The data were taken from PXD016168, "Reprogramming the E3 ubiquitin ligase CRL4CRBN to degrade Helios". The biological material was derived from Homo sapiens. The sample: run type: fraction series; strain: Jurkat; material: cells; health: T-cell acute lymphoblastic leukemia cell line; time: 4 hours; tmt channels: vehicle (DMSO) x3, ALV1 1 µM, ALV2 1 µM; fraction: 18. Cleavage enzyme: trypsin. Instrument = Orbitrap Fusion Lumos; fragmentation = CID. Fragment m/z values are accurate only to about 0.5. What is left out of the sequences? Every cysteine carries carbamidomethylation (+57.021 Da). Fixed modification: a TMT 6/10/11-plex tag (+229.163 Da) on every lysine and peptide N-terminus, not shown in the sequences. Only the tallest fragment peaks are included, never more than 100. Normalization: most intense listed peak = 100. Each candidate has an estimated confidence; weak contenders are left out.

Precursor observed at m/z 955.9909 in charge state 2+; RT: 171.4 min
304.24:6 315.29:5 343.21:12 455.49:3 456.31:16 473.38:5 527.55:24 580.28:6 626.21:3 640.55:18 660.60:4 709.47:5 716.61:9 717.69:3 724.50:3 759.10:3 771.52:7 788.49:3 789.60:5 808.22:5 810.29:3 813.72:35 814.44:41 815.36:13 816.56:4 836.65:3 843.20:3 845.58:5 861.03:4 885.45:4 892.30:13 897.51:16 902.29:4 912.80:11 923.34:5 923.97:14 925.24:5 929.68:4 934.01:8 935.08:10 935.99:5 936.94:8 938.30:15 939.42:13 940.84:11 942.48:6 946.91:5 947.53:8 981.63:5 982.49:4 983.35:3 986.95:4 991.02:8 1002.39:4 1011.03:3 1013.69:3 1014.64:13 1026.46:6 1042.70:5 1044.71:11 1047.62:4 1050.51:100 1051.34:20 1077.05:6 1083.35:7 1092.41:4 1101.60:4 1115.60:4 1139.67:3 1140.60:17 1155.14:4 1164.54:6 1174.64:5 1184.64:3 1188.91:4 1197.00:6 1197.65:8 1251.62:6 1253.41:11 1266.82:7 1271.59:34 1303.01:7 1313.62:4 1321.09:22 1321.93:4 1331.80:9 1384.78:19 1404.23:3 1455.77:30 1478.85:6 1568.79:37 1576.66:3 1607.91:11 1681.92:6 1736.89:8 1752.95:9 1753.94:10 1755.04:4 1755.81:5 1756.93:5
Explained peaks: 304.24 = y_2+ +ER, 580.28 = y_4+ +FE, 709.47 = y_5+ +E, 897.51 = y_7+ +ST, 1026.46 = y_8+ +E, 1140.60 = y_9+ +N, 1271.59 = y_10+ +M, 1384.78 = y_11+ +I, 1455.77 = y_12+ +A, 1568.79 = y_13+ +I, 343.21 = b_1+ +I, 456.31 = b_2+ +I, 527.55 = b_3+ +A, 640.55 = b_4+ +I, 771.52 = b_5+ +M, 1014.64 = b_7+ +NE, 1101.60 = b_8+ +S, 1331.80 = b_10+ +TE, 1478.85 = b_11+ +F, 1607.91 = b_12+ +E, 1736.89 = b_13+ +E, 1184.64 = b_9-H2O+, 315.29 = a_1+
Proposed sequence: IIAIMNESTEFEER, very high
Modified residues: only the fixed ones
Calculated monoisotopic mass: 1909.9658 Da
Mass error: +0.7 ppm
Explained intensity: 33%
Cleavages seen: 13 of 13
Residues the ladder does not order: none